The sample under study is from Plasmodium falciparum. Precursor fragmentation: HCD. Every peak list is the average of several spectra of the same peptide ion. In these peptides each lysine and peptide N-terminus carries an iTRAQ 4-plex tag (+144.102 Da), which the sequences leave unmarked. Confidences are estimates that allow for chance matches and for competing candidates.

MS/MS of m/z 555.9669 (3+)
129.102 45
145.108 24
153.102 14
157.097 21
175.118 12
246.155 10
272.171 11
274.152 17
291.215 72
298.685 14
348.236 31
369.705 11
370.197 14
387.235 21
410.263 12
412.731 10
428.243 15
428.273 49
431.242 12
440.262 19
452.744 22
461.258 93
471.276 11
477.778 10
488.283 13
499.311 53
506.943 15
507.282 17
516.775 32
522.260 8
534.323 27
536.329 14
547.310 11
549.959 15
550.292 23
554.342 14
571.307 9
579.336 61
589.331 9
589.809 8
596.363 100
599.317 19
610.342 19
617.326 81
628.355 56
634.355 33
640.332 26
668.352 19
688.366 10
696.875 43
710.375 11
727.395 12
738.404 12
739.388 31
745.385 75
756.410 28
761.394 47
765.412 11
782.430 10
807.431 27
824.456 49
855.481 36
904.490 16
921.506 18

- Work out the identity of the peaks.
  y1 +R (175.12); y2 +P (272.17); y3 +R (428.27); y4 +A (499.31); y5 +P (596.36); y5++ (298.69); y7 +PM (824.46); y7++ (412.73); y8 +P (921.51); y8++ (461.26); y10++ +EQ (589.81); y11++ +T (640.33); y12++ +L (696.88); b1 +E (274.15); b2 +L (387.24); b3 +T (488.28); b4 +E (617.33); b5 +Q (745.39); y3-H2O (410.26); y5-NH3 (579.34); y6-NH3 (710.38); y7-NH3 (807.43); y8-NH3 (904.49); y8-NH3++ (452.74); y9-NH3++ (516.78); y12-NH3++ (688.37); b4-H2O (599.32); a1 (246.16); a4 (589.33); p-H2O+++ (549.96); p-NH3+++ (550.29); intact tag (145.11)

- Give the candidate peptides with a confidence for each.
    ELTEQPPMPARPR: 99%

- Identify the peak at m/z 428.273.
  m/z: 428.273 | Ion: y3 | Description: the last 3 residues (RPR), charge 1+

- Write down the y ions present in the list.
  y1, y2, y3, y4, y5, y7, y8, y10, y11 and y12.

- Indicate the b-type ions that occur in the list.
  b1, b2, b3, b4 and b5.